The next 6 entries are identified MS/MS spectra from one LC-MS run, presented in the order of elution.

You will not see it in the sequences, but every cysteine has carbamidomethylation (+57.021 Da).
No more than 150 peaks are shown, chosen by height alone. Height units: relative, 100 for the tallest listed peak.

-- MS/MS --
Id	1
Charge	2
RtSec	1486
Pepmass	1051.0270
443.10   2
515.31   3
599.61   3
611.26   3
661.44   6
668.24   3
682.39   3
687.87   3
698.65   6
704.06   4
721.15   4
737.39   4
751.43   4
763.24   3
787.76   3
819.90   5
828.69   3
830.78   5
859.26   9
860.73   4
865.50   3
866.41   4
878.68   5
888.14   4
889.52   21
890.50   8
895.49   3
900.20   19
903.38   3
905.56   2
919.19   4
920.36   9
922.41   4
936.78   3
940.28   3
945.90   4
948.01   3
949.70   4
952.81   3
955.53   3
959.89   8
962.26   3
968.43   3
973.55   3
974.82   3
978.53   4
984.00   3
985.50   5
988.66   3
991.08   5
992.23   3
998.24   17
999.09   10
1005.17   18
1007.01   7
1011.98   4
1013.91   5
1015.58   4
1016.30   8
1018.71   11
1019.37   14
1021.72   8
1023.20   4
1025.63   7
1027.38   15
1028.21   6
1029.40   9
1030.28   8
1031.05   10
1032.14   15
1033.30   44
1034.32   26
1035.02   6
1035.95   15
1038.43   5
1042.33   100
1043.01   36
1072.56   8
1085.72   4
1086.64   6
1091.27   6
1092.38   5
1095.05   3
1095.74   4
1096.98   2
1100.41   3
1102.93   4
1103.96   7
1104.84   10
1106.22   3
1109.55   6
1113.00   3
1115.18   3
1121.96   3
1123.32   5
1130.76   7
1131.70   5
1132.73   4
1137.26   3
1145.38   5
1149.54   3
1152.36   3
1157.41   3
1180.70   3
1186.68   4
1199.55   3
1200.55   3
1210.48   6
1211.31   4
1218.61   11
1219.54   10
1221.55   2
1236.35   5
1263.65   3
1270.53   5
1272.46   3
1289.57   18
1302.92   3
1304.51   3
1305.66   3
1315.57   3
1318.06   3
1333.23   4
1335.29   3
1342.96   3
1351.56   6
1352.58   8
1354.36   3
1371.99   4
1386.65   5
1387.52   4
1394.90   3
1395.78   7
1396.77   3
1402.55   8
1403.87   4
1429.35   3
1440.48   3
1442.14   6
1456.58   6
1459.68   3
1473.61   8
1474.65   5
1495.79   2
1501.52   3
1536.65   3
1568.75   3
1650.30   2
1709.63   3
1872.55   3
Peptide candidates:
* QEQEIALASQNDIKEQEK (confidence 90%)
Labelled peaks: 661.44 y5+ | 889.52 y7+ | 1218.61 y10+ | 1289.57 y11+ | 985.50 y8-H2O+ | 1200.55 y10-H2O+ | 611.26 b5-NH3+ | 682.39 b6-NH3+ | 865.50 b8-H2O+ | 866.41 b8-NH3+ | 1042.33 precursor-H2O++ | 890.50 y7+ iso1 | 1219.54 y10+ iso1

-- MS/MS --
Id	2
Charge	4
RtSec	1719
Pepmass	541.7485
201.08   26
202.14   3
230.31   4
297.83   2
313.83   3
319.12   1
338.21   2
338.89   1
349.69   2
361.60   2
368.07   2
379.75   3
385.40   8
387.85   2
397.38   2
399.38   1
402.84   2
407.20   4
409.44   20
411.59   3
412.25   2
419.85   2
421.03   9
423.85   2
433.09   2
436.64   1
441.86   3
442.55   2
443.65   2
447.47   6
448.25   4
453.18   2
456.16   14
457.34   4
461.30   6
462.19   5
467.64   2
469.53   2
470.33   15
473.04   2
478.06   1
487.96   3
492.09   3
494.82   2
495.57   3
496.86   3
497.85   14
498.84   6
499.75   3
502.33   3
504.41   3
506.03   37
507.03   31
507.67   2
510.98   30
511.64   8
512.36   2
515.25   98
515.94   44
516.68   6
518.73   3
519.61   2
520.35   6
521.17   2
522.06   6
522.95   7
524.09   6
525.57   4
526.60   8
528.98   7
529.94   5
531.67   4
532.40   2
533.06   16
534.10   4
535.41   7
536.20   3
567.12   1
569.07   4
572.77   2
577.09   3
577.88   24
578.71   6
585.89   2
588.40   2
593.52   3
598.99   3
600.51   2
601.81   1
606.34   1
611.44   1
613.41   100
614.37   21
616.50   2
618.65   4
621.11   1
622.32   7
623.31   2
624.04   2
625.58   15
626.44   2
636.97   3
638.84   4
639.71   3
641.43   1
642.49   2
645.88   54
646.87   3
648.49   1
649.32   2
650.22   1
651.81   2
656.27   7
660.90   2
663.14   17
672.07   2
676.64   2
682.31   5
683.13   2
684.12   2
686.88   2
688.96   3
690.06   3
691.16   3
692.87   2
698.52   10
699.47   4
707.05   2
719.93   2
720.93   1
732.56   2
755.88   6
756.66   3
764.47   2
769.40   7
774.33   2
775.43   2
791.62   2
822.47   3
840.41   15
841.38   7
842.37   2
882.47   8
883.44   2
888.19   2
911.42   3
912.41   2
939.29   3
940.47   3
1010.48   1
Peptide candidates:
* TQSHEADAVACGYWHLYR (confidence 99%)
Labelled peaks: 338.21 y2+ | 497.85 y7++ | 577.88 y8++ | 613.41 y9++ | 409.44 y9+++ | 663.14 y10++ | 698.52 y11++ | 645.88 y16+++ | 769.40 b7+ | 840.41 b8+ | 421.03 b8++ | 470.33 b9++ | 506.03 b10++ | 841.38 b8+ iso1

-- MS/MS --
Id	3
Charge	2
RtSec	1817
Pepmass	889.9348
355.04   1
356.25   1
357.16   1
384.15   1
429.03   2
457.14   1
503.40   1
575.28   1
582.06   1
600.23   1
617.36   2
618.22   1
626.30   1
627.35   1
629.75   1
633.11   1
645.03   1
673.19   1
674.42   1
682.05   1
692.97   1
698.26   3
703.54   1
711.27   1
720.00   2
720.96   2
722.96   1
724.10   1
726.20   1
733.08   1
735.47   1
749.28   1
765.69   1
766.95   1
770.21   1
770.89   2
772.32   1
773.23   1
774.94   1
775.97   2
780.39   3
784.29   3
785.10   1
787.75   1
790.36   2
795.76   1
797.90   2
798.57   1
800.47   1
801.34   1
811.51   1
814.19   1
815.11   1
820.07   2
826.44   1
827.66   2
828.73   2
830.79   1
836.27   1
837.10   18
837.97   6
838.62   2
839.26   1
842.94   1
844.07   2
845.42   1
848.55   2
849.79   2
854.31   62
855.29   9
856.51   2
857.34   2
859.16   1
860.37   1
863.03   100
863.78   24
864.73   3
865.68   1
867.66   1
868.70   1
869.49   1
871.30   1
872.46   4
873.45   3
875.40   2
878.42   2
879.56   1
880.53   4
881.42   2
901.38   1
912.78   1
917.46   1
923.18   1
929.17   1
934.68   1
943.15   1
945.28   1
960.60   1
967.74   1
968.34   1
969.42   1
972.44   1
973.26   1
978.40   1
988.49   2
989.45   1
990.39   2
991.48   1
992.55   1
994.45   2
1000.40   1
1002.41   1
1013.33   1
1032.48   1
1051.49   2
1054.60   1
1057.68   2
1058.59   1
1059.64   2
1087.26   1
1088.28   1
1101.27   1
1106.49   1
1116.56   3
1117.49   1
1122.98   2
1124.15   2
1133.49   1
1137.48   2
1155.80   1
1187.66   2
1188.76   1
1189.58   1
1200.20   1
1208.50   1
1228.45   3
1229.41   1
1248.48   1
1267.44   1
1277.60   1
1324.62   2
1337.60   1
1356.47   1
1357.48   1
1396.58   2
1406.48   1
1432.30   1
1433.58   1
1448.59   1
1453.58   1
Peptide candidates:
* STANSMAGAAQDVDILSK (confidence 90%)
Labelled peaks: 1116.56 y11+ | 990.39 b11+ | 991.48 b11+ iso1 | 1117.49 y11+ iso1

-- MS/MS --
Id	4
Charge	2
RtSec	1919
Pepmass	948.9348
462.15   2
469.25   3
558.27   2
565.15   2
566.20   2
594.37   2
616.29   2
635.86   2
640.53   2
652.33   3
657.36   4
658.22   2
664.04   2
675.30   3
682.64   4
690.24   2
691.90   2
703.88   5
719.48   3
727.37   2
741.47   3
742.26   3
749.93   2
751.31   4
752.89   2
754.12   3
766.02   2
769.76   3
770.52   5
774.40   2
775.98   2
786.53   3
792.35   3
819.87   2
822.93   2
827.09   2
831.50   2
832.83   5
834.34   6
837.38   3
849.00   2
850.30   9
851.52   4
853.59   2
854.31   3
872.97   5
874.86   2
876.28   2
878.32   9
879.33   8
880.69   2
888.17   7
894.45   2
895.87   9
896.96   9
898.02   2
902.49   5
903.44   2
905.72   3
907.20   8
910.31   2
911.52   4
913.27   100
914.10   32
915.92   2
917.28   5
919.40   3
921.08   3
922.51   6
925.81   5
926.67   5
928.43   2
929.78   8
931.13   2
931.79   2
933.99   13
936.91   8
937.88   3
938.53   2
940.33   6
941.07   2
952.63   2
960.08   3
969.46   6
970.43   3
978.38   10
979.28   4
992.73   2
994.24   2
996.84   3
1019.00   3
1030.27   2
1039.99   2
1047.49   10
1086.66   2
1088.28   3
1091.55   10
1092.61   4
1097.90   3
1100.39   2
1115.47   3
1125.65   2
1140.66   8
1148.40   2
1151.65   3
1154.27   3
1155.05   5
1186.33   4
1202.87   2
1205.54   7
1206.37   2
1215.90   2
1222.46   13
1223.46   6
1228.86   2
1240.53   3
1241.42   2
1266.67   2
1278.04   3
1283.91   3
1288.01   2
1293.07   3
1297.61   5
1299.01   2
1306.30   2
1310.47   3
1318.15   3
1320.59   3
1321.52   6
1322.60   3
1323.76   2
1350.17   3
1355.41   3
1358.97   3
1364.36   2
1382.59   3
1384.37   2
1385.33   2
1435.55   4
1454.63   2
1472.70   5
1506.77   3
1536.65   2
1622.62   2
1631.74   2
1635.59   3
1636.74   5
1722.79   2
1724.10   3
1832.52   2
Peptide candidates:
* LSCTNVMLQCLDAESR (confidence 90%)
Labelled peaks: 690.24 y6+ | 850.30 y7+ | 978.38 y8+ | 1091.55 y9+ | 1222.46 y10+ | 1321.52 y11+ | 675.30 b6+ | 919.40 b8+ | 1047.49 b9+ | 1320.59 b11+ | 1506.77 b13+ | 1635.59 b14+ | 1722.79 b15+ | 979.28 y8+ iso1 | 1092.61 y9+ iso1 | 1223.46 y10+ iso1 | 1322.60 y11+ iso1

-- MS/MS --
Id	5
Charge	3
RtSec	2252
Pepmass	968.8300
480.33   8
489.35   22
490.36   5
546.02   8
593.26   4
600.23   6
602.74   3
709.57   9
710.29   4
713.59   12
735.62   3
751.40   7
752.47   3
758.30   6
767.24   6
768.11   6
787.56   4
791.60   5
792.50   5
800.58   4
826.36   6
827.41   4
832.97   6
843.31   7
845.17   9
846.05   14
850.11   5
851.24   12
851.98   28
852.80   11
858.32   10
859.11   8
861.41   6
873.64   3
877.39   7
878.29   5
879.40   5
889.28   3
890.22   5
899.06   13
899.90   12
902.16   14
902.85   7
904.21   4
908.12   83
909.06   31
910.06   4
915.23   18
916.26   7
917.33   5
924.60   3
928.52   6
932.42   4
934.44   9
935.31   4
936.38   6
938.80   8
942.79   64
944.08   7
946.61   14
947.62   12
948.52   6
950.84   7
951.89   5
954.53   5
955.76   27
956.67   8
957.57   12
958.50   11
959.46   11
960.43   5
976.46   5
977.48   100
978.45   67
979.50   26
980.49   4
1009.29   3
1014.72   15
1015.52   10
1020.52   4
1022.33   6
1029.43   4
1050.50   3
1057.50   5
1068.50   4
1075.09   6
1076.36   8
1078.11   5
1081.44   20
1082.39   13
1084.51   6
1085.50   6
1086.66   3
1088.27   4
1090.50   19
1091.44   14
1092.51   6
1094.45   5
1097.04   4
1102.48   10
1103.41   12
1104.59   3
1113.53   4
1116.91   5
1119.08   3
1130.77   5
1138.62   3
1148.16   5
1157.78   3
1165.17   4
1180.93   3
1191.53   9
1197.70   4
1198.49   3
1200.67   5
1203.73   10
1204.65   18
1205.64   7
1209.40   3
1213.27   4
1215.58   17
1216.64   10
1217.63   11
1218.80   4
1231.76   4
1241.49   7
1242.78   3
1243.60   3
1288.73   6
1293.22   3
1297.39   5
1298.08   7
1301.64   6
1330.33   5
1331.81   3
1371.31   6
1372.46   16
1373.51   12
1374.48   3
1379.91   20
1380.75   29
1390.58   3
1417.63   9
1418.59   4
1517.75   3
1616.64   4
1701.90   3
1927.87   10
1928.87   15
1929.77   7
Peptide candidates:
* VLVSEDGSTTLIDNQELLPEGTIFDAK (confidence 90%)
Labelled peaks: 480.33 y4+ | 593.26 y5+ | 751.40 y7+ | 977.48 y9+ | 489.35 y9++ | 1090.50 y10+ | 546.02 y10++ | 1203.73 y11+ | 902.16 y16++ | 1103.41 y20++ | 1102.48 b11+ | 1215.58 b12+ | 1701.90 b16+ | 851.24 b16++ | 908.12 b17++ | 1927.87 b18+ | 1379.91 b26++ | 959.46 y9-H2O+ | 1084.51 b11-H2O+ | 899.06 b17-H2O++ | 752.47 y7+ iso1 | 978.45 y9+ iso1 | 1091.44 y10+ iso1 | 1216.64 b12+ iso1

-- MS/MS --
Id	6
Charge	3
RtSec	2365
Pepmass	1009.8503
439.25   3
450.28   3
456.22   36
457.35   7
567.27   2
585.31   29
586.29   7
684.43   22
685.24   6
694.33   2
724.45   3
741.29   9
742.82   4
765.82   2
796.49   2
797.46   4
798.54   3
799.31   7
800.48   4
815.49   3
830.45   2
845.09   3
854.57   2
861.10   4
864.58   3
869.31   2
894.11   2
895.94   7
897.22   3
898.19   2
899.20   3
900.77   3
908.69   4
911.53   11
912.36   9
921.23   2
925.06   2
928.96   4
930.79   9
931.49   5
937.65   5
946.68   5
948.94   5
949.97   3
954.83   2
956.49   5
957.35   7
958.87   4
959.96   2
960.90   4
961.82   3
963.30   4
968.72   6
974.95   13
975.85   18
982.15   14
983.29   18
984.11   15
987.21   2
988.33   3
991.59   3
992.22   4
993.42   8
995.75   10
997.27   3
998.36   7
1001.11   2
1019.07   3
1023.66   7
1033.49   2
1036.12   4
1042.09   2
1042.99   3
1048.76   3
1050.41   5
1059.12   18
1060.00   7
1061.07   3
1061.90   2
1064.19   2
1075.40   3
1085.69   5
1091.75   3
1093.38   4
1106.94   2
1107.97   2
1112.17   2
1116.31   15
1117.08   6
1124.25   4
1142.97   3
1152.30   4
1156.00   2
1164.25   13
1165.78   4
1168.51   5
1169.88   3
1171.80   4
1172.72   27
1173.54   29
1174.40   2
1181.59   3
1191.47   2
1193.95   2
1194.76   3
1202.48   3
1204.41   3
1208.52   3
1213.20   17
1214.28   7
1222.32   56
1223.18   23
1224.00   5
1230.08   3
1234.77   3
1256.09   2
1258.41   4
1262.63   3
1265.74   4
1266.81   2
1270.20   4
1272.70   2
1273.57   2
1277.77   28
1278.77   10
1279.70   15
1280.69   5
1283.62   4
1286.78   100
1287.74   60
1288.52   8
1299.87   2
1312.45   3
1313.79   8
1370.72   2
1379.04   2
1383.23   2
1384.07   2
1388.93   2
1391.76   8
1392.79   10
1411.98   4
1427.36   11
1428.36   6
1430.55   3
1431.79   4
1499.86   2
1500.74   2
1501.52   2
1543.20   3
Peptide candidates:
* IMMPPKLEGTVDWVFDGEANIVEPIAR (confidence 99%)
Labelled peaks: 456.22 y4+ | 585.31 y5+ | 684.43 y6+ | 797.46 y7+ | 911.53 y8+ | 1283.62 y12+ | 930.79 b16++ | 1059.12 b19++ | 1116.31 b20++ | 1172.72 b21++ | 1222.32 b22++ | 1286.78 b23++ | 1427.36 b26++ | 1213.20 b22-H2O++ | 1277.77 b23-H2O++ | 457.35 y4+ iso1 | 586.29 y5+ iso1 | 685.24 y6+ iso1

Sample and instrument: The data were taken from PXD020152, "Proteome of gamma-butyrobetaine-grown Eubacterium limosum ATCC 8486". Material from Eubacterium limosum was analysed. Experimental condition: strain: ATCC 8486; genome: CP019962.1; material: cells; treatment: gamma-butyrobetaine as growth substrate; dose: 50 mM; medium: defined anaerobic low salt medium. The protease used was trypsin. The instrument used was Orbitrap Fusion. Fragments were measured at unit resolution, so match them within 0.5 m/z.